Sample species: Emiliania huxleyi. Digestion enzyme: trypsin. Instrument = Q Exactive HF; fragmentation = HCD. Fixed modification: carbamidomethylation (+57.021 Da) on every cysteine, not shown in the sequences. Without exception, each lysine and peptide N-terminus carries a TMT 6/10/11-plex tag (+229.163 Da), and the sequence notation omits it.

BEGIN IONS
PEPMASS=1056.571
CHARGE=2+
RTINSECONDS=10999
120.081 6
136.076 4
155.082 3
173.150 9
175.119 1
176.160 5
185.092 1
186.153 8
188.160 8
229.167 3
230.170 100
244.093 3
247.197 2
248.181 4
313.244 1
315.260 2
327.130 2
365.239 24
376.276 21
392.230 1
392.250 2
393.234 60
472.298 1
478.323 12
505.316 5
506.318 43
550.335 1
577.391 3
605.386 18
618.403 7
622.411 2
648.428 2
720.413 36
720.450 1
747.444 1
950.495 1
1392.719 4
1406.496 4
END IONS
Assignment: YLVDPGFNETELEK
Posterior probability: 0.99
Theoretical neutral mass: 2111.1192 Da; Backbone bonds with an ion: 8 of 13; From protein: Ribosomal protein S6 (rps6, Q4G374); Neutral mass: 2111.127 Da; Termini: one end was not made by the enzyme
Peak annotations: imm F at 120.081; imm Y at 136.076; internal-PG at 155.082; tag ion at 230.170; internal-NE at 244.093; a(1) at 365.239; y(1) at 376.276; b(1) at 393.234; a(2) at 478.323; y(2) at 505.316; b(2) at 506.318; a(3) at 577.391; b(3) at 605.386; y(3) at 618.403; b(4) at 720.413; y(4) at 747.444; y(10) at 1392.719